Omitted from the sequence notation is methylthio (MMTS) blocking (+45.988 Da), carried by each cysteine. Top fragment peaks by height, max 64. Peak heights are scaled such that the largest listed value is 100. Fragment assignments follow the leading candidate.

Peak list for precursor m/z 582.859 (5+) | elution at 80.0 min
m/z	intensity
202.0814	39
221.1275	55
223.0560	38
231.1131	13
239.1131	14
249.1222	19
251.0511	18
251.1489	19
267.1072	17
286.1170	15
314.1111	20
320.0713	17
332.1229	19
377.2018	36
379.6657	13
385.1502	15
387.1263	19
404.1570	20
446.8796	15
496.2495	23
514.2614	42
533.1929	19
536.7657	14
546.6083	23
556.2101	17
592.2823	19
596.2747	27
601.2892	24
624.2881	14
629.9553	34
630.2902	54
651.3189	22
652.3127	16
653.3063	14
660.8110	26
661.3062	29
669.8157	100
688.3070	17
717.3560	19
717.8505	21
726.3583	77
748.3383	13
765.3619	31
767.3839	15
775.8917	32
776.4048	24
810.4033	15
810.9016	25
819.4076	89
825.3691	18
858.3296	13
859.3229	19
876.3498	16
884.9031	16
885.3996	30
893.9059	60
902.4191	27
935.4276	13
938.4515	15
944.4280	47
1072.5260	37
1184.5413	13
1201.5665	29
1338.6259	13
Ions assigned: b2 = 202.08 | TC-CO internal = 223.06 | HT internal = 239.11 | y4-NH3++ = 249.12 | TC internal = 251.05 | LH internal = 251.15 | HE internal = 267.11 | W(ox)E-H2O internal = 314.11 | W(ox)E internal = 332.12 | y3 = 377.20 | b3-NH3 = 387.13 | b3 = 404.16 | y11+++ = 446.88 | y4-H2O = 496.25 | y4 = 514.26 | b4 = 533.19 | y9++ = 536.77 | y14+++ = 546.61 | y10-H2O++ = 592.28 | y15+++ = 596.27 | y10++ = 601.29 | y16+++ = 629.96 | y16+++ M+1 = 630.29 | y5 = 651.32 | y11-H2O++ = 660.81 | y11-NH3++ = 661.31 | y11++ = 669.82 | y12-H2O++ = 717.36 | y12-NH3++ = 717.85 | y12++ = 726.36 | y6-NH3 = 748.34 | y6 = 765.36 | y13-NH3++ = 767.38 | y13++ = 775.89 | y14-H2O++ = 810.40 | y14-NH3++ = 810.90 | y14++ = 819.41 | b8-H2O = 858.33 | b8-NH3 = 859.32 | b8 = 876.35 | y15-H2O++ = 884.90 | y7-NH3 = 885.40 | y15++ = 893.91 | y7 = 902.42 | y16-H2O++ = 935.43 | y16++ = 944.43 | y9 = 1072.53 | y10-NH3 = 1184.54 | y10 = 1201.57 | y11 = 1338.63
Potential peptides:
  SNW(ox)EAGNTFTCSVLHEGLHNHHTEK (confidence 90%)
Chemical formula: C123H180N38O41S2
Theoretical neutral mass: 2909.2610 Da
Cleavages seen: 17 of 24
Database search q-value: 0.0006

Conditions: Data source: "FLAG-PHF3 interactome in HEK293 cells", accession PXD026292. The sample originates from Homo sapiens. Sample details: strain: HEK293T; material: cells (anti-FLAG immunoprecipitate); treatment: empty vector control; time: 48 h after transfection; extract: glycine eluate, trypsin digest. The proteins had been digested by trypsin. Instrument: Q Exactive; fragmentation: HCD.